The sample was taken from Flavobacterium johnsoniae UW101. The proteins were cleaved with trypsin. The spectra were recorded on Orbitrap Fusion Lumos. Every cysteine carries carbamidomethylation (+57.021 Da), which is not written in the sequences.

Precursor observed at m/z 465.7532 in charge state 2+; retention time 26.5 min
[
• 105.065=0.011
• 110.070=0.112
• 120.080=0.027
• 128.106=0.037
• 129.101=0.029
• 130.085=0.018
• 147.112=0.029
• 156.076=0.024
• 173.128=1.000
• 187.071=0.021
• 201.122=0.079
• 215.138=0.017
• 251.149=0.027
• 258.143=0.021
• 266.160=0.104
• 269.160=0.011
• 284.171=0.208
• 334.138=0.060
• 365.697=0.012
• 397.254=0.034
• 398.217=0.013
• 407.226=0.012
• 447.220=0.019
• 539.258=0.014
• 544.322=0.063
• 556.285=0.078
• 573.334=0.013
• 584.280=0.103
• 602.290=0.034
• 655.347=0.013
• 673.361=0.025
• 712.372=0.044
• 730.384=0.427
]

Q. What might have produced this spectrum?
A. SIGEFLHK
Est. probability: 0.99
Not ruled out: -

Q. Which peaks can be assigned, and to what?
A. 147.112 -> y1; 284.171 -> y2; 397.254 -> y3; 544.322 -> y4; 673.361 -> y5; 730.384 -> y6; 365.697 -> y6++; 201.122 -> b2; 258.143 -> b3; 129.101 -> y1-H2O; 130.085 -> y1-NH3; 266.160 -> y2-H2O; 655.347 -> y5-H2O; 712.372 -> y6-H2O; 173.128 -> a2; 187.071 -> int. GE; 251.149 -> int. LH; 334.138 -> int. GEF; 398.217 -> int. FLH; 447.220 -> int. IGEF; 110.070 -> Imm-H; 120.080 -> Imm-F

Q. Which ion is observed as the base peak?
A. The m/z 173.128 peak is a2, meaning the first 2 residues (SI), charge 1+, minus CO.

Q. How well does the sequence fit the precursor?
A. The computed m/z is 465.7558; the error is therefore -5.6 ppm.